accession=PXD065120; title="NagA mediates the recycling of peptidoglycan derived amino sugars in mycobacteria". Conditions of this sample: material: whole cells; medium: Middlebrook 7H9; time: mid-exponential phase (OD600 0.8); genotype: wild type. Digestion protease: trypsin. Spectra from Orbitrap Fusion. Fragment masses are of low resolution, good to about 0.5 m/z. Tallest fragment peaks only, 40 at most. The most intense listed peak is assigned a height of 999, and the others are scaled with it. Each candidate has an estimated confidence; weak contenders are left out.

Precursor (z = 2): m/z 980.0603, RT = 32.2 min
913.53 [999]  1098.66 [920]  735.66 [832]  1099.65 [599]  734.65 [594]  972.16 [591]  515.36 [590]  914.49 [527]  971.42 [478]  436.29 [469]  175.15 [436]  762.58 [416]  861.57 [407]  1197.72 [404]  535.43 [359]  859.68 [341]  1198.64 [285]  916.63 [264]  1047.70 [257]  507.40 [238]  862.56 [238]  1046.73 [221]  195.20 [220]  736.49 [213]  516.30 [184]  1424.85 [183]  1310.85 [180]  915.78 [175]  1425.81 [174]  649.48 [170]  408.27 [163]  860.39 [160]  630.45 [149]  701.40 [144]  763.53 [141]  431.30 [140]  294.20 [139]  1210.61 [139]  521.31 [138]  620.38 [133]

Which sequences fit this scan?
KLGHVNLVGKPGEDVAAVR
Confidence: very strong
Lower-ranked matches: n/a

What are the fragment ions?
175.15 = y1 | 515.36 = y5 | 630.45 = y6 | 913.53 = y9 | 521.31 = y10^2 | 1098.66 = y11 | 1197.72 = y12 | 1310.85 = y13 | 1424.85 = y14 | 859.68 = y17^2 | 436.29 = b4 | 535.43 = b5 | 649.48 = b6 | 861.57 = b8 | 1046.73 = b10 | 408.27 = a4 | 507.40 = a5 | 762.58 = b7 or y15^2 | 971.42 = precursor-H2O^2 | 516.30 = y5 M+1 | 862.56 = b8 M+1 | 914.49 = y9 M+1 | 1099.65 = y11 M+1 | 1198.64 = y12 M+1 | 1425.81 = y14 M+1

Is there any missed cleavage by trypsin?
1 (after K1).

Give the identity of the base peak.
m/z 913.53 is identified as y9, representing the last 9 residues (PGEDVAAVR), charge 1+.

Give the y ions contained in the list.
y1, y5, y6, y9, y10, y11, y12, y13, y14 and y17.

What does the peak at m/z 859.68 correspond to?
The peak at m/z 859.68 is the ion y17^2, which here means the last 17 residues (GHVNLVGKPGEDVAAVR), charge 2+.